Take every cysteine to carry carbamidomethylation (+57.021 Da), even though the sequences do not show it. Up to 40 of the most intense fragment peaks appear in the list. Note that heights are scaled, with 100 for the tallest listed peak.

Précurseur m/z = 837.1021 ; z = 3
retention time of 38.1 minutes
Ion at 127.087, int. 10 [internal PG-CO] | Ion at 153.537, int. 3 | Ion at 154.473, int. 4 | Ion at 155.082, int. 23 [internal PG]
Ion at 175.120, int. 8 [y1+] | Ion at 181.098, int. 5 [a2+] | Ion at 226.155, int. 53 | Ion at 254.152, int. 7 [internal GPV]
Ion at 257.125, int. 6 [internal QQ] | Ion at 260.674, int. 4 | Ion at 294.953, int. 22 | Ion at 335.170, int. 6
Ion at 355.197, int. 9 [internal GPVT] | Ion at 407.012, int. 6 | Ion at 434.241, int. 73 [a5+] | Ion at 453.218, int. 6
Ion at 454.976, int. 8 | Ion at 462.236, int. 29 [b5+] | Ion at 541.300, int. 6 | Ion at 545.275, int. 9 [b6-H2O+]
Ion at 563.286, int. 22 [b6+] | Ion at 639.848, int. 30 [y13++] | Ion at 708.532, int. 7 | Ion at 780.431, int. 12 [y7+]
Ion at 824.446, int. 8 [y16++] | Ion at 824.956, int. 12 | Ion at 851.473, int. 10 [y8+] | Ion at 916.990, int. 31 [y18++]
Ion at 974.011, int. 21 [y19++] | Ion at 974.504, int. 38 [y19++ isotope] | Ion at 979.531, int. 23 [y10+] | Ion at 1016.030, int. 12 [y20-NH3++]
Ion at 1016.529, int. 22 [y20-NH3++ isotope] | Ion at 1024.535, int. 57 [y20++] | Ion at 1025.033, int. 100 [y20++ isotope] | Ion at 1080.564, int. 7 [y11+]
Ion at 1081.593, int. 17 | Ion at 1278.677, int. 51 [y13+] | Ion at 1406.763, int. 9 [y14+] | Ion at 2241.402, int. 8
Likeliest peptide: (-17.03)-QPGPVTNGQLQQPTTGAASGGYIKR
Probability: 90%
Next best: none in contention
Modified residues: cyclisation to pyroglutamate on the N-terminus
Monoisotopic mass: 2508.2721 Da
Intensity explained: 80%
Bond coverage: 11 of 24
From protein: Synaptosomal-associated protein 23 (SNAP23, O00161)
Position in protein: 118-142
Protein's organism: Homo sapiens
Stretches of unproven order: Q1-V5, G8-Q9, L10-Q11, P13-T14, G16-A17, S19-K24

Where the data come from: The sample was obtained from Homo sapiens. The protein sample was treated with trypsin for digestion. The fragmentation method was HCD.